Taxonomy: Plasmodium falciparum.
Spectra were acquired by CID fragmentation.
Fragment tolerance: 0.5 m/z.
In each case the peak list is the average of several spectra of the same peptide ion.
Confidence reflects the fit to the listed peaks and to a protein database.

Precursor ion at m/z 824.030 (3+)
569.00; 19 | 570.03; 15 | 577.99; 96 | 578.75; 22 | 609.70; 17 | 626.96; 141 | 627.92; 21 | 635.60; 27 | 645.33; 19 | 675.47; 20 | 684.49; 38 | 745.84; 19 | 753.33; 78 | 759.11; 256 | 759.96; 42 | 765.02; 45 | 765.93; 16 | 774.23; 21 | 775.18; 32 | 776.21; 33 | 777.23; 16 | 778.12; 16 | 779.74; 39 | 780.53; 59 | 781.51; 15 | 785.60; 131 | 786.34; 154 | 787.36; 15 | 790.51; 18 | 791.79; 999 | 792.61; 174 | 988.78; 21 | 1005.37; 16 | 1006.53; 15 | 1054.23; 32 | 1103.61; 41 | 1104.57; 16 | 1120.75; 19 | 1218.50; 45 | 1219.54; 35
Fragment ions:
626.96,y10++
684.49,y11++
1103.61,b9+
1218.50,b10+
577.99,y10-H3PO4++
635.60,y11-H3PO4++
1054.23,y18-H3PO4++
791.79,p-H3PO4+++
1104.57,b9+ isotope
1219.54,b10+ isotope
Proposed peptide: HKS(ph)NSKIIDDPNNS(ph)DNDIKR - weak, 45% / HKSNS(ph)KIIDDPNNS(ph)DNDIKR - weak, 45%